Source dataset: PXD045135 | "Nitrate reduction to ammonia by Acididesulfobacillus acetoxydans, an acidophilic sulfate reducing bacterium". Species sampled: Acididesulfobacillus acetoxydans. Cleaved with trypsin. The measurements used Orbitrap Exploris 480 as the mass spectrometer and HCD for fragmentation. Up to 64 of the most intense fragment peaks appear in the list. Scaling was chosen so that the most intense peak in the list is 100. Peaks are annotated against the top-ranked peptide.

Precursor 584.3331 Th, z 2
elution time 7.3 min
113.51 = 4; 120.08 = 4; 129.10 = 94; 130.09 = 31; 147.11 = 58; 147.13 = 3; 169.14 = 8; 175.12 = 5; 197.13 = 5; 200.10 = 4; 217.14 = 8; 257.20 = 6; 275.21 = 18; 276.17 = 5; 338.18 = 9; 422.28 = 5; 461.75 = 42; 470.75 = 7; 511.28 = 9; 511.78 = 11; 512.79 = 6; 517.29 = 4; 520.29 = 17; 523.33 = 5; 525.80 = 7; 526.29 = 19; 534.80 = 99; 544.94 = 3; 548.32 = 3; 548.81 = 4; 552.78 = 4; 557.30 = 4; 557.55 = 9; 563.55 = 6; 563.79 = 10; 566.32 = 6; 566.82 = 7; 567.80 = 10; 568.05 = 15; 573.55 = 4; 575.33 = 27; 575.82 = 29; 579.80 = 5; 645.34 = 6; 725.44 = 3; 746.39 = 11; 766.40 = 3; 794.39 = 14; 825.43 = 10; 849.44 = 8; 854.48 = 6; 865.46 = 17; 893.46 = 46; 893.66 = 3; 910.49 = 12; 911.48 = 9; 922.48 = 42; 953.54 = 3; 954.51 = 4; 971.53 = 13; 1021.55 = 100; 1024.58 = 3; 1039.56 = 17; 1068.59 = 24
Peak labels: {"y1 +K": 147.11, "y2 +K": 275.21, "y3 +F": 422.28, "y4 +T": 523.33, "y7 +YRE": 971.53, "y8 +P": 1068.59, "y8^2": 534.80, "b2 +VP": 197.13, "b5 +YRE": 645.34, "b6 +T": 746.39, "b7 +F": 893.46, "b8 +K": 1021.55, "b8^2": 511.28, "y1-H2O": 129.10, "y1-NH3": 130.09, "y2-H2O": 257.20, "y7-NH3": 954.51, "y8-H2O^2": 525.80, "y8-NH3^2": 526.29, "a2": 169.14, "a7": 865.46, "p-H2O^2": 575.33, "p-NH3^2": 575.82, "internal FK": 276.17, "internal PYRETF": 794.39, "Imm-F": 120.08, "b8^2 13C": 511.78}
Peptide candidates:
1) VPYRETFKK [99%]
Modifications: none
Formula: C55H86N14O14
Theoretical neutral mass: 1166.6448 Da
Explained intensity: 68%
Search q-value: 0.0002
Order not fixed by the main ion series: Y3-E5